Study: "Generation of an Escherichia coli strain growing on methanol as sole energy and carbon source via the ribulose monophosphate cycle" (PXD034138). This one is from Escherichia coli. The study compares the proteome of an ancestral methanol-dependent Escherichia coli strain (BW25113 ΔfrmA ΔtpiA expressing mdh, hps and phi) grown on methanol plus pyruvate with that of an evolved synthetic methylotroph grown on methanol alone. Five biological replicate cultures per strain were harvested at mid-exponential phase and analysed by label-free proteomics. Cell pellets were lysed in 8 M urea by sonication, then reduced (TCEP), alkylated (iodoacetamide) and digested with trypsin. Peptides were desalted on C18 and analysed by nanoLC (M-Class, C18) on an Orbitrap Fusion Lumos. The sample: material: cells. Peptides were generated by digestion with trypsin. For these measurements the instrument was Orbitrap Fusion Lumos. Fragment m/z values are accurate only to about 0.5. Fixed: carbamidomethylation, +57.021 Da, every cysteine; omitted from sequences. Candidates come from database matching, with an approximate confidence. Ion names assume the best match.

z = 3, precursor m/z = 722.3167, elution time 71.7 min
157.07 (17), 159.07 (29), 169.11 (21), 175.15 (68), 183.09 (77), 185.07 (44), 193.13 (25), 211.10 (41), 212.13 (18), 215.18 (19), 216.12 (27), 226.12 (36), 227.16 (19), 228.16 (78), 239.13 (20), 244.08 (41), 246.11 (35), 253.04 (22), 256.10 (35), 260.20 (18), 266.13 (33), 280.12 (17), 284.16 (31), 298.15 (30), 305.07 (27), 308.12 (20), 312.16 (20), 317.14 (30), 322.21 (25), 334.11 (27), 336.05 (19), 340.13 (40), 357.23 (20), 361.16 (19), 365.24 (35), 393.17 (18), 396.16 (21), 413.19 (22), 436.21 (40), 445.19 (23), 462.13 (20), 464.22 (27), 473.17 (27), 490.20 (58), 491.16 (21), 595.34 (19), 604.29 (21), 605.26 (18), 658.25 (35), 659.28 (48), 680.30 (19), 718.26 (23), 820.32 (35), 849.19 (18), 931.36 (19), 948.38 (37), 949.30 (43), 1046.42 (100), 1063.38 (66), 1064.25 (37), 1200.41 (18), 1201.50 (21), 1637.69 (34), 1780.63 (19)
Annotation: 175.15 is y1; 322.21 is y2; 393.17 is y3; 490.20 is y4; 246.11 is y4^2+; 604.29 is y5; 718.26 is y6; 948.38 is y8; 1063.38 is y9; 1200.41 is y10; 820.32 is y13^2+; 228.16 is b2; 357.23 is b3; 157.07 is y1-H2O; 305.07 is y2-NH3; 473.17 is y4-NH3; 931.36 is y8-NH3; 340.13 is b3-NH3; 491.16 is y4 isotope; 1064.25 is y9 isotope
Rank 1: LNELGYDCHDETNNPAFR - 0.99
Mods: only the fixed ones | Theoretical neutral mass: 2163.9280 Da | Precursor error: +0.1 ppm | Intensity explained: 35% | Backbone bonds with an ion: 12 of 17 | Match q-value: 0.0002 | Neutral mass: 2163.928 Da | Residues the ladder does not order: L1-N2, L4-G5, Y6-C8, E11-T12